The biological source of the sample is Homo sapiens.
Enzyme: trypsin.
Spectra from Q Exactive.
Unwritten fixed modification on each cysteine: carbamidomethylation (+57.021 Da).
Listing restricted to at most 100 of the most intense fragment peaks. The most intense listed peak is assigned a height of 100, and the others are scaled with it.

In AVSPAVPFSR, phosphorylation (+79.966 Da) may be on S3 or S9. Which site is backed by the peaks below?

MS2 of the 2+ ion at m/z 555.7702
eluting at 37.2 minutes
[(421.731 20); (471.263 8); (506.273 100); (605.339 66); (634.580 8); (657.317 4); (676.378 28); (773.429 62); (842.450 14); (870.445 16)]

When tested against y4 at 506.273, y5 at 605.339 and y7 at 773.429, the placement at S3 holds and the placement at S9 does not. The modified residue is S3: AVS[Phospho]PAVPFSR.

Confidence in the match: firm
Fragment assignments: y4 506.273; y5 605.339; y6 676.378; y7 773.429; y8-H3PO4 842.450; y8-H3PO4 2+ 421.731; y9-H3PO4 2+ 471.263